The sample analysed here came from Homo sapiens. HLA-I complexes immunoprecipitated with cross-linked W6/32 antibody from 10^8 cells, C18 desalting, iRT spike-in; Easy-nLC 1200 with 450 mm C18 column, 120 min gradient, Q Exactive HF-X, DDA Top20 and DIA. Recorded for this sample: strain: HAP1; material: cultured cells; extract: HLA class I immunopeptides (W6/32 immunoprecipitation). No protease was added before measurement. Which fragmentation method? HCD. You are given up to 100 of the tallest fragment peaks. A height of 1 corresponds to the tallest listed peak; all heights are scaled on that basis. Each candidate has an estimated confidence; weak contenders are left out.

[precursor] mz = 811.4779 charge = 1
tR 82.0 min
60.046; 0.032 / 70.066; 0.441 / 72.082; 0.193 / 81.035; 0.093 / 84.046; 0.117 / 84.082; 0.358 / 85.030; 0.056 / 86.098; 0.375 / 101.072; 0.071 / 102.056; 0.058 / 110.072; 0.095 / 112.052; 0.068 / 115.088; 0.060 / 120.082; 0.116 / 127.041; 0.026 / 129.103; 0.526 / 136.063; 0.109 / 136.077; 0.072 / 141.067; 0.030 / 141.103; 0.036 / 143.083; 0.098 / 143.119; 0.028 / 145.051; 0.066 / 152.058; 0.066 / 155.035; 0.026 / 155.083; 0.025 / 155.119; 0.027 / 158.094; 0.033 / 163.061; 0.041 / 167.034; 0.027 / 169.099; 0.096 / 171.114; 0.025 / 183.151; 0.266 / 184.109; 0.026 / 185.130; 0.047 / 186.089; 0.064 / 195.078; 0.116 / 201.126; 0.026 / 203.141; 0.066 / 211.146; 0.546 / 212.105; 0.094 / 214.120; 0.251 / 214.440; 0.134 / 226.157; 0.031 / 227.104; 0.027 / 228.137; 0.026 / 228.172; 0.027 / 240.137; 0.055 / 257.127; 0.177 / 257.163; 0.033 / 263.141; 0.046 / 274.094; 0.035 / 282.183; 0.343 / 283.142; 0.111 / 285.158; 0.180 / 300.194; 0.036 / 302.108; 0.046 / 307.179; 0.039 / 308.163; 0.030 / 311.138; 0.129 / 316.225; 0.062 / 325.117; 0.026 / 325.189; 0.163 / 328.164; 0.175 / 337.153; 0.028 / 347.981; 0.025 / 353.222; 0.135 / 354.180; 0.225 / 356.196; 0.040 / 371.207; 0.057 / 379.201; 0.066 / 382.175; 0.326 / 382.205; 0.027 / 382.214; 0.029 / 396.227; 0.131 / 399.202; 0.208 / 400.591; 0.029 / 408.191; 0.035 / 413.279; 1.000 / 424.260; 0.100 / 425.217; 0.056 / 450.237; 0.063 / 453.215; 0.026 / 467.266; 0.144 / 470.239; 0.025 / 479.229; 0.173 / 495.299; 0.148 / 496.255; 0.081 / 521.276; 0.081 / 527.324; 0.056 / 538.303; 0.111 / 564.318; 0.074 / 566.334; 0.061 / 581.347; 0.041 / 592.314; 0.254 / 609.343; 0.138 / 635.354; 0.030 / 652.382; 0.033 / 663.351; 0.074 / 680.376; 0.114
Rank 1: AAAANPLAL
Conf.: 99%
Could also be: none close
Modified residues: none
Molecular formula: C36H62N10O11
Monoisotopic mass: 810.4600 Da
Share of listed intensity explained: 49%
Backbone bonds with an ion: 7 of 8
Source protein: Chromodomain-helicase-DNA-binding protein 9 (CHD9, Q3L8U1)
Residues: 2785-2793
Species: Homo sapiens
Measured neutral mass: 810.471 Da
Residues the ladder does not order: none
Peak annotations: 70.066 -> imm(P); 86.098 -> imm(L/I); 115.088 -> a2; 143.083 -> b2; 185.130 -> y2-H2O; 203.141 -> y2; 214.120 -> b3; 257.127 -> internal-AAN; 257.163 -> a4; 282.183 -> internal-PLA; 283.142 -> internal-ANP; 285.158 -> b4; 316.225 -> y3; 325.189 -> internal-NPL; 328.164 -> internal-AAAN; 354.180 -> internal-AANP; 371.207 -> a5; 382.175 -> b5-NH3; 396.227 -> internal-ANPL; 399.202 -> b5; 413.279 -> y4; 479.229 -> b6-NH3; 496.255 -> b6; 527.324 -> y5; 581.347 -> a7; 592.314 -> b7-NH3; 609.343 -> b7; 652.382 -> a8; 663.351 -> b8-NH3; 680.376 -> b8